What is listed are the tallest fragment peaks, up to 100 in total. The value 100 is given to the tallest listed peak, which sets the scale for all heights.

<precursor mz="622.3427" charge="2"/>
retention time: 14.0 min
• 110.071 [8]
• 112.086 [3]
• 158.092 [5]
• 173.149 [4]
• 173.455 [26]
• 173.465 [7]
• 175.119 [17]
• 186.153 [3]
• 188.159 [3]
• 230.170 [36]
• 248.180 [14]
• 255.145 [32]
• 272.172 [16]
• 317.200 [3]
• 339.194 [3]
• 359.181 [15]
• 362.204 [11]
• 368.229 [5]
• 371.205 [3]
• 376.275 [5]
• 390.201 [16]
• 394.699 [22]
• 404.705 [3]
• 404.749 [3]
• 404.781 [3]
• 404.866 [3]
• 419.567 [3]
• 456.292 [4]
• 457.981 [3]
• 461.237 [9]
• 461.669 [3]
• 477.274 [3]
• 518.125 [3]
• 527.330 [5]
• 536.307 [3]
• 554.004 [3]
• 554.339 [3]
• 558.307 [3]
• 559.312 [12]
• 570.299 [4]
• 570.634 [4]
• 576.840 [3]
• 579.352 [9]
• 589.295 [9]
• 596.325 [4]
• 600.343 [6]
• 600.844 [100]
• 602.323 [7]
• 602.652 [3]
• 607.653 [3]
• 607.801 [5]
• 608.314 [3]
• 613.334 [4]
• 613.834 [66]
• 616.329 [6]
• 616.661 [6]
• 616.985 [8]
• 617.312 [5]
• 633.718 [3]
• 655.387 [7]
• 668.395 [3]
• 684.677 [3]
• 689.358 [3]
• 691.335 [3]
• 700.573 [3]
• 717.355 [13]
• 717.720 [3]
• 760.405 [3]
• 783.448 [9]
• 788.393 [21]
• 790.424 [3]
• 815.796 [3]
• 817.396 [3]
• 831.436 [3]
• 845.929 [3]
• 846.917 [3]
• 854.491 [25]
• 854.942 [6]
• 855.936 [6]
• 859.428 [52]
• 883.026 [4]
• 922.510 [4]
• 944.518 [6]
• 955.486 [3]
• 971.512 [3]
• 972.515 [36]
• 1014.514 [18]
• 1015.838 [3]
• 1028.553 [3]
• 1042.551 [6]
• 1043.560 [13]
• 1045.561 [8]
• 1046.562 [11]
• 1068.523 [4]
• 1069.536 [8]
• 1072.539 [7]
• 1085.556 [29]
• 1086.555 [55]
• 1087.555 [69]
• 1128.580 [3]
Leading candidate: (tmt)-C(cam)AQQAALPR, probability 0.99
Calculated mass: 1242.6706 Da | Precursor error: +0.2 ppm | Share of listed intensity explained: 39% | Backbone bonds with an ion: 8 of 8 | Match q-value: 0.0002 | Protein's organism: Homo sapiens | Measured neutral mass: 1242.671 Da
What each peak is:
112.086 immonium R-NH3
158.092 y(1)-NH3
175.119 y(1)
230.170 whole tag
255.145 y(2)-NH3
272.172 y(2)
362.204 a(1)
368.229 y(3)-NH3
390.201 b(1)
456.292 y(4)
461.237 b(2)
527.330 y(5)
589.295 b(3)
613.334 precursor-H2O 2+
613.834 precursor-NH3 2+
655.387 y(6)
689.358 a(4)
717.355 b(4)
783.448 y(7)
788.393 b(5)
831.436 a(6)
854.491 y(8)
859.428 b(6)
944.518 a(7)
955.486 b(7)-NH3
972.515 b(7)

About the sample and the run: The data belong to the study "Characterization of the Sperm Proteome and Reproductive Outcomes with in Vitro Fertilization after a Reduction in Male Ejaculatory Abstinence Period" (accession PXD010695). Biological source: Homo sapiens. Recorded for this sample: material: sperm from semen; clinical group: normal. Proteolysis was carried out with trypsin. Data were collected with HCD fragmentation on Orbitrap Fusion.